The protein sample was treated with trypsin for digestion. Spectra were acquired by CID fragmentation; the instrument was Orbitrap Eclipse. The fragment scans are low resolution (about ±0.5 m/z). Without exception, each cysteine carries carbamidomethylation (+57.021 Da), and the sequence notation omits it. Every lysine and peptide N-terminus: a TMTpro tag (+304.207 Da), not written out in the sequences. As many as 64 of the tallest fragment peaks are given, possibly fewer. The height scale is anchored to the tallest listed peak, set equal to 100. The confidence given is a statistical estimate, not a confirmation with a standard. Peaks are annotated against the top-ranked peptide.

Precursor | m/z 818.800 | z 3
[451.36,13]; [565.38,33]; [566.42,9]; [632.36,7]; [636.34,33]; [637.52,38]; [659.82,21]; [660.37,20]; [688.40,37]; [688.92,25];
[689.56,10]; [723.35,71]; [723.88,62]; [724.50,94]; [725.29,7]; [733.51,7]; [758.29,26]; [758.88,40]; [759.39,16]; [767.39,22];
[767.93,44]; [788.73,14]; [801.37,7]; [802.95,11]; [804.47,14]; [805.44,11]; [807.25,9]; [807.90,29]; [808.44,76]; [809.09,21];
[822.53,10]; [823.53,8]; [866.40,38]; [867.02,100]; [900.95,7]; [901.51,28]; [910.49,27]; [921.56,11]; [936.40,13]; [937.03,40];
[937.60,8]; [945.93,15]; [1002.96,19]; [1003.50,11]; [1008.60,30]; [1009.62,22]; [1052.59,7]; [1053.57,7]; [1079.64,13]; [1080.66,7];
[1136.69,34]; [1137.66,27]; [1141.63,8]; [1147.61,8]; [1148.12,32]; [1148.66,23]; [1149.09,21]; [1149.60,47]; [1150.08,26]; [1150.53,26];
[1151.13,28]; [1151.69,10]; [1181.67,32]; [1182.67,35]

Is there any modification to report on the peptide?
None.

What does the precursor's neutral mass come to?
Mass (neutral) 2453.378 Da, computed as (m/z − 1.00728) × 3.

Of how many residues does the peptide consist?
The peptide has 18 residues.

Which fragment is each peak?
y1	451.36
y2	565.38
y2 iso1	566.42
b3	632.36
y3	636.34
y10(2+)	637.52
b9(2+)	659.82
b10(2+)	688.40
y4	723.35
b11(2+)	723.88
b4	733.51
b12(2+)	767.39
y5-H2O	804.47
b13-H2O(2+)	807.90
y5	822.53
b14(2+)	866.40
b15-H2O(2+)	900.95
b15(2+)	910.49
y6	921.56
y7	1008.60
y7 iso1	1009.62
b7	1052.59
y8	1079.64
y8 iso1	1080.66
y9	1136.69
y9 iso1	1137.66
b8	1181.67

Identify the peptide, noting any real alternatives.
TLITTAFEHGASVVSANK (prob. 99%)